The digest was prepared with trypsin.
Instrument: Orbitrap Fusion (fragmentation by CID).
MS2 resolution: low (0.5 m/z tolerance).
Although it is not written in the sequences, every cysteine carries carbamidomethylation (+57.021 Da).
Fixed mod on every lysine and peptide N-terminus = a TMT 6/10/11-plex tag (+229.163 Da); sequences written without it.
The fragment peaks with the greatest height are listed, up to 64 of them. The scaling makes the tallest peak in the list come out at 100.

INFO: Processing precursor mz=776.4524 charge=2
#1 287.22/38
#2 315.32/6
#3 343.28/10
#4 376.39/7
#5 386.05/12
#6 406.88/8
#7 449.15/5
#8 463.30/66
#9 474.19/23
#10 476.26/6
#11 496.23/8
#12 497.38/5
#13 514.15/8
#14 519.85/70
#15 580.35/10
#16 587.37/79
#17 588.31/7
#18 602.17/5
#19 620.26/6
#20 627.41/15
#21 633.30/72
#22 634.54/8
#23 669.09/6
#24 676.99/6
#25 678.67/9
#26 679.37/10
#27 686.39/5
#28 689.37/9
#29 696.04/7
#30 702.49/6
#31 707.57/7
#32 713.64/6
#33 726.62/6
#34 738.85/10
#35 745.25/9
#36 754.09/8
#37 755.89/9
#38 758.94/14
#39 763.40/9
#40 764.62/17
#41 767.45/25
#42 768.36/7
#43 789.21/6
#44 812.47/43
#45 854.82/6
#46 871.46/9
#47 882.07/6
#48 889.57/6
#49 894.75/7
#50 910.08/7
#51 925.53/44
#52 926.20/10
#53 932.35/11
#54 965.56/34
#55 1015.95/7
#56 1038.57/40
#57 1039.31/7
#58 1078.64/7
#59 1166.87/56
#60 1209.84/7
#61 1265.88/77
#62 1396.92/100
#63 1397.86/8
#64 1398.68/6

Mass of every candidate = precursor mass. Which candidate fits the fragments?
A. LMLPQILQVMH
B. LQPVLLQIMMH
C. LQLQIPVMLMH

Candidate A, LMLPQILQVMH.

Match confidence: 0.99
Annotation:
287.22 y2
386.05 y3
514.15 y4
627.41 y5
965.56 y8
1078.64 y9
1209.84 y10
343.28 b1
474.19 b2
587.37 b3
812.47 b5
925.53 b6
1038.57 b7
1166.87 b8
1265.88 b9
1396.92 b10
496.23 y4-H2O
315.32 a1
767.45 p-H2O²⁺
588.31 b3 isotope
1397.86 b10 isotope